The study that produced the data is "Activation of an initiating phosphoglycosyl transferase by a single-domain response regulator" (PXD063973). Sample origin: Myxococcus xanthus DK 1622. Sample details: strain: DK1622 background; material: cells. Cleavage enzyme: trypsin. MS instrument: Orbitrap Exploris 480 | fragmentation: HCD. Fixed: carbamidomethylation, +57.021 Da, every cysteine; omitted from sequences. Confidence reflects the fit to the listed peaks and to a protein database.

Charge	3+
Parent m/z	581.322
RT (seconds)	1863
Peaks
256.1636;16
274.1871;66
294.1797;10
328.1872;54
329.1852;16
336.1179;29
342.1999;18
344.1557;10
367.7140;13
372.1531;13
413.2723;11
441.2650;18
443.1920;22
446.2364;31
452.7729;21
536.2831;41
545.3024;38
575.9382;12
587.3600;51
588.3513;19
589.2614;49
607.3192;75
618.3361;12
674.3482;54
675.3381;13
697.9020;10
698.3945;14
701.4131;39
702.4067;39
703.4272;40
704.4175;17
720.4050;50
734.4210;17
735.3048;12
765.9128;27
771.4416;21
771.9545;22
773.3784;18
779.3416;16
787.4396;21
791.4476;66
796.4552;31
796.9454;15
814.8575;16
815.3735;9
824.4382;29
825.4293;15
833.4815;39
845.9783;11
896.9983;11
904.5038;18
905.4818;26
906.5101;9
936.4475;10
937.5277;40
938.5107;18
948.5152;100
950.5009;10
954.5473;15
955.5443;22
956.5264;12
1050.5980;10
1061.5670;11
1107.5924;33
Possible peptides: {"EAFLRPGALLEVGDVR": 0.90}
Mods: none
Molecular formula: C78H128N22O23
Theoretical neutral mass: 1740.9523 Da
Bond coverage: 7 of 15
Labelled peaks: 274.1871 (y2), 342.1999 (LEV internal), 446.2364 (y4), 545.3024 (y5), 674.3482 (y6), 697.9020 (y13++), 771.4416 (y14++), 787.4396 (y7), 824.4382 (b8-H2O), 825.4293 (b8-NH3), 937.5277 (b9-H2O), 938.5107 (b9-NH3), 955.5443 (b9), 1050.5980 (b10-H2O)
Likely interfering peptide: VIDLLAPYTR, 2+, precursor 580.84. Ions: 328.1872 (b3), 536.2831 (y4), 607.3192 (y5), 720.4050 (y6), 948.5152 (y8)